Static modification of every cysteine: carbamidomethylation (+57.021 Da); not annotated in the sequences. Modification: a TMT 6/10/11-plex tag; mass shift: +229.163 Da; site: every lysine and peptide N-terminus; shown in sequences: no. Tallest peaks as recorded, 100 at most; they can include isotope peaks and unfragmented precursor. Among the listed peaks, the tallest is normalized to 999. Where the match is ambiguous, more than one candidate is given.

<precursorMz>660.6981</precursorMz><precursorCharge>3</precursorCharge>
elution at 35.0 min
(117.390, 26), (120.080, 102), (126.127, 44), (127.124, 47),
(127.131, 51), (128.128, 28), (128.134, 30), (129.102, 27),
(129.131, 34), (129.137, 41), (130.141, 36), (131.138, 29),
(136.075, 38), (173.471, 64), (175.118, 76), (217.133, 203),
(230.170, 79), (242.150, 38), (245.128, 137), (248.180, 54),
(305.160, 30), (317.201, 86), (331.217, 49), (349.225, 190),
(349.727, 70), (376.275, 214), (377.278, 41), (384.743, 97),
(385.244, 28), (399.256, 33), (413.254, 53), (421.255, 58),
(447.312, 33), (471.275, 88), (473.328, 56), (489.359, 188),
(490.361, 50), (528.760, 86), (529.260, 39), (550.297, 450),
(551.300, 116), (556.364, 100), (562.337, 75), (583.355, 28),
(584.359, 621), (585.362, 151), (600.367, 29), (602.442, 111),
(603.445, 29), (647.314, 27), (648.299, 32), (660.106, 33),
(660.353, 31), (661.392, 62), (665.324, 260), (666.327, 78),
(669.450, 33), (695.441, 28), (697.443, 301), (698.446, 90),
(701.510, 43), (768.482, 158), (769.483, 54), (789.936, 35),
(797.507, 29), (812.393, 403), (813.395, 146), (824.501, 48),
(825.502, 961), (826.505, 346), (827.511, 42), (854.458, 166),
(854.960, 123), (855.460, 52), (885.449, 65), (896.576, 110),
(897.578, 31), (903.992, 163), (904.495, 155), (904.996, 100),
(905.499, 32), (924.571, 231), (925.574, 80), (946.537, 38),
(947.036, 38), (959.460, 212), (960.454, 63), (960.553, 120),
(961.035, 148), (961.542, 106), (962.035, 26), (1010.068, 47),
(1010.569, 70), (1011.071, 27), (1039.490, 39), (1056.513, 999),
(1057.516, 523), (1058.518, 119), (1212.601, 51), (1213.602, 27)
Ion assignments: 175.12 y1 +R; 421.26 y3 +VF; 550.30 y4 +E; 665.32 y5 +N(+0.98); 812.39 y6 +F; 959.46 y7 +F; 1056.51 y8 +P; 528.76 y8²⁺; 1212.60 y10 +GV; 317.20 b1 +S; 471.28 b3 +PG; 584.36 b4 +I; 697.44 b5 +L; 768.48 b6 +A; 825.50 b7 +G; 924.57 b8 +V; 305.16 y2-NH3; 647.31 y5-H2O; 648.30 y5-NH3; 1039.49 y8-NH3; 556.36 a4; 669.45 a5; 797.51 a7; 896.58 a8; 217.13 internal PF-CO; 242.15 internal LAG; 245.13 internal PF; 120.08 F immonium; 230.17 intact tag; 126.13 reporter; 127.12 reporter; 127.13 reporter; 128.13 reporter; 128.13 reporter; 129.13 reporter; 129.14 reporter; 130.14 reporter; 131.14 reporter; 529.26 y8²⁺ iso1; 551.30 y4 iso1; 585.36 b4 iso1; 666.33 y5 iso1; 698.45 b5 iso1; 769.48 b6 iso1; 813.40 y6 iso1; 826.51 b7 iso1; 827.51 b7 iso2; 897.58 a8 iso1; 925.57 b8 iso1; 1057.52 y8 iso1; 1058.52 y8 iso2; 1213.60 y10 iso1
Putative IDs:
1. SPGILAGVPFFN(+0.98)EVFR (confident, 99%)
Mods: deamidation on N12 | Theoretical neutral mass: 1979.0719 Da | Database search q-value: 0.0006

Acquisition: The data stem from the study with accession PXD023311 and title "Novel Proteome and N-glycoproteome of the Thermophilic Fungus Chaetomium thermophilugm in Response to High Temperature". The origin of the sample is Thermochaetoides thermophila. Recorded for this sample: strain: CGMCC 3.17990; material: mycelium; medium: CCM medium; time: 3 days growth; temperature: 30, 50 and 55 °C mixed in one TMT set; fraction: 17. Digestion enzyme: trypsin. Instrument: Q Exactive Plus; fragmentation: HCD.